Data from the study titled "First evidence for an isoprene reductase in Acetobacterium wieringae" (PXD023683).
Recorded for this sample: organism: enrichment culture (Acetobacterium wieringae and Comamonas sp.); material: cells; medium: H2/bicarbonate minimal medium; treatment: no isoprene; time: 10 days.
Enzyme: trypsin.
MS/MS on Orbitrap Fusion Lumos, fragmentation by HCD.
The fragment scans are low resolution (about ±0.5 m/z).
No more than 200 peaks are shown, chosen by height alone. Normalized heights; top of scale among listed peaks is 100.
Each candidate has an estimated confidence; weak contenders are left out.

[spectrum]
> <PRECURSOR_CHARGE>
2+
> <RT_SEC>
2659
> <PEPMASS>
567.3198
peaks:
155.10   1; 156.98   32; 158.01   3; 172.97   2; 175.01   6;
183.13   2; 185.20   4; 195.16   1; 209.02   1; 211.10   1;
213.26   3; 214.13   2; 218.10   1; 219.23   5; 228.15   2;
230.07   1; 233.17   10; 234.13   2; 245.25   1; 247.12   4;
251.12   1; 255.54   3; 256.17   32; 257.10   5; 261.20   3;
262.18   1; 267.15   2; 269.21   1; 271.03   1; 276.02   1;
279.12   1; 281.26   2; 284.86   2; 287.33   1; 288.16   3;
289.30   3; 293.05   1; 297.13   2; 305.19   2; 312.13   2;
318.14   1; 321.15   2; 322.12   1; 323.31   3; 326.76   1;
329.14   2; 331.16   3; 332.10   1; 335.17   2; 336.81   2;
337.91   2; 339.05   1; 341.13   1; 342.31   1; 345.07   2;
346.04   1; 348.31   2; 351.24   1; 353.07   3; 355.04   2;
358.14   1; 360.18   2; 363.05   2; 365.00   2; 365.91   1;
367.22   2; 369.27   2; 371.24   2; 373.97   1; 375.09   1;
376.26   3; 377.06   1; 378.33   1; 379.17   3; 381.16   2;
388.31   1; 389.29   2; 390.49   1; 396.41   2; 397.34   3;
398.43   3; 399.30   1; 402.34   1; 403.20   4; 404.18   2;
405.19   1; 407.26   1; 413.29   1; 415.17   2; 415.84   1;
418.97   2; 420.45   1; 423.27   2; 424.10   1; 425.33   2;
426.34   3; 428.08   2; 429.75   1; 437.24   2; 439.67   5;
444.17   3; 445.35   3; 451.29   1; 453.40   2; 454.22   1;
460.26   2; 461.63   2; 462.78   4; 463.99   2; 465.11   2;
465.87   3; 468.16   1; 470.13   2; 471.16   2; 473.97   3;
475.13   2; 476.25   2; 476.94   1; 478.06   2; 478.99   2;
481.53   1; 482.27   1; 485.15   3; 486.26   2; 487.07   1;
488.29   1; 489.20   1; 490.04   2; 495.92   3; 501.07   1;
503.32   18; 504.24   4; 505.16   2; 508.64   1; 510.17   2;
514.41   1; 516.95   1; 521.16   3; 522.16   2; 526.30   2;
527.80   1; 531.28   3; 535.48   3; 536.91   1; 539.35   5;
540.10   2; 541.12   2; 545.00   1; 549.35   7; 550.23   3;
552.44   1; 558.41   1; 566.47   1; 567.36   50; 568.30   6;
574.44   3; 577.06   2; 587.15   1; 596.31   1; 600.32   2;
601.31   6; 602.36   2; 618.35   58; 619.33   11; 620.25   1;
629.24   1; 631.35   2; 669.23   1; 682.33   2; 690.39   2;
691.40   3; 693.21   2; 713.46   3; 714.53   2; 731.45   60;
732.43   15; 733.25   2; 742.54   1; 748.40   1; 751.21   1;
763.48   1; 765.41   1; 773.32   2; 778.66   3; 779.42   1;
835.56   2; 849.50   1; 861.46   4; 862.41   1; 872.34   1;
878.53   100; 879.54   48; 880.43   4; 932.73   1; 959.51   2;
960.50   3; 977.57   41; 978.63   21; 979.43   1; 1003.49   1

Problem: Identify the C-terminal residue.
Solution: Arginine, written R.

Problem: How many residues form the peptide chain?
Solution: 9 residues.

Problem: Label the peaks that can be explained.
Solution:
- b1, 156.98
- b2, 256.17
- y2, 288.16
- y3, 389.29
- b3, 403.20
- b3 isotope, 404.18
- y4, 503.32
- y4 isotope, 504.24
- y5-NH3, 601.31
- y5-NH3 isotope, 602.36
- y5, 618.35
- y5 isotope, 619.33
- y6-H2O, 713.46
- y6, 731.45
- y6 isotope, 732.43
- y7-NH3, 861.46
- y7-NH3 isotope, 862.41
- y7, 878.53
- y7 isotope, 879.54
- y8-NH3, 960.50
- y8, 977.57
- y8 isotope, 978.63

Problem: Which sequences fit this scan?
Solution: [+43.0058]-IVFIDNTLR - 90%

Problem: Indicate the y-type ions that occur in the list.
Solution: y2, y3, y4, y5, y6, y7 and y8.